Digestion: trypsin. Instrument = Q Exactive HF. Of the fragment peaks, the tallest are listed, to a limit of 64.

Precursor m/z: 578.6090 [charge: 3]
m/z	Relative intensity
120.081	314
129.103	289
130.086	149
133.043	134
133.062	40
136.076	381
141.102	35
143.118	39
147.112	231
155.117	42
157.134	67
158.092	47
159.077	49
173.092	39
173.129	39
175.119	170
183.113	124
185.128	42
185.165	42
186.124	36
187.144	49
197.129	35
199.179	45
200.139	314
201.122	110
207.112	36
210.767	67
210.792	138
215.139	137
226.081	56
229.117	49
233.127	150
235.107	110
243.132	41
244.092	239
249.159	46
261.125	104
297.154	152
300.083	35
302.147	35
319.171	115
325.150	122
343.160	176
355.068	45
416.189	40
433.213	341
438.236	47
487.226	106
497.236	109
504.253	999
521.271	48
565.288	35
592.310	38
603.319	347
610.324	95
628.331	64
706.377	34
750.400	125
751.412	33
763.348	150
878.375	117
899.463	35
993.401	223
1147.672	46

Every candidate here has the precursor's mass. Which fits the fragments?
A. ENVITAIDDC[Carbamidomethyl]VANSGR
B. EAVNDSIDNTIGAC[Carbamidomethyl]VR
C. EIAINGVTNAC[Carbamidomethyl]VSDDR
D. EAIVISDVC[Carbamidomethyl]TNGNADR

A, namely ENVITAIDDC[Carbamidomethyl]VANSGR. Ion matches (b and y): 11 for A, 2 for B, 2 for C and 1 for D.

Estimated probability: 99%
Explained peaks:
  175.119 y(1)
  319.171 y(3)
  433.213 y(4)
  504.253 y(5)
  603.319 y(6)
  763.348 y(7)
  878.375 y(8)
  993.401 y(9)
  244.092 b(2)
  343.160 b(3)
  628.331 b(6)
  158.092 y(1)-NH3
  302.147 y(3)-NH3
  416.189 y(4)-NH3
  487.226 y(5)-NH3
  226.081 b(2)-H2O
  325.150 b(3)-H2O
  438.236 b(4)-H2O
  610.324 b(6)-H2O
  157.134 AI-CO internal
  173.092 TA internal
  185.128 AI internal
  187.144 IT-CO internal
  197.129 IT-H2O internal
  201.122 ID-CO internal
  215.139 IT internal
  229.117 ID internal
  133.043 Imm-C(cam)